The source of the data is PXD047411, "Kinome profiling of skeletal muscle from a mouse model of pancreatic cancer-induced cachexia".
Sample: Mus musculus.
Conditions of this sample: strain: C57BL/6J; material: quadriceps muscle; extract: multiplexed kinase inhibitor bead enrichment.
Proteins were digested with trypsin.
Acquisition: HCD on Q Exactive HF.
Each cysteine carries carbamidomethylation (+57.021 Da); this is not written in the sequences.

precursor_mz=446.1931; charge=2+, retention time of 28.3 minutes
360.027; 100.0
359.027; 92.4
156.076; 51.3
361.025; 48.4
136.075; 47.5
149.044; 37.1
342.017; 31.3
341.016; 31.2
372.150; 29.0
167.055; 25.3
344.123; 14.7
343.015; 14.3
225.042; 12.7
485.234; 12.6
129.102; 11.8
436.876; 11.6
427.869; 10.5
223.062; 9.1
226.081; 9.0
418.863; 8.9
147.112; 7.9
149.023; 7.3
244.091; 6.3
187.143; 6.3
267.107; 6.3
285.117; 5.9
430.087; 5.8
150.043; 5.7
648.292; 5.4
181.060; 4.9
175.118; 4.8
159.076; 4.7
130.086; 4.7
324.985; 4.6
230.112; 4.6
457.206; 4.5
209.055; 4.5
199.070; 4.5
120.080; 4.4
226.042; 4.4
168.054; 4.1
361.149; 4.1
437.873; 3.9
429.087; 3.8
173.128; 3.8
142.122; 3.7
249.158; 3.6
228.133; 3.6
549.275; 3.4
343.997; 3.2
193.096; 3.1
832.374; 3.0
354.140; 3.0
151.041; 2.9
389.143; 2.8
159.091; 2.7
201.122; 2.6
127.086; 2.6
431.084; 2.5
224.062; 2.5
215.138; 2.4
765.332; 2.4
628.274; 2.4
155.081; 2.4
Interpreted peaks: 156.076 [y1 +H], 285.117 [y2 +E], 372.150 [y3 +S], 485.234 [y4 +L], 648.292 [y5 +Y], 244.091 [b2 +EN], 267.107 [y2-H2O], 354.140 [y3-H2O], 226.081 [b2-H2O], 389.143 [b3-H2O], 136.075 [immonium Y]
Best candidate: ENYLSEH, probability 99%
Mods: none; Mass error: -6.0 ppm; Bond coverage: 5 of 6; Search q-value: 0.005; Taxon: Mus musculus; Precursor neutral mass: 890.372 Da; Peptide ends: one end was not made by the enzyme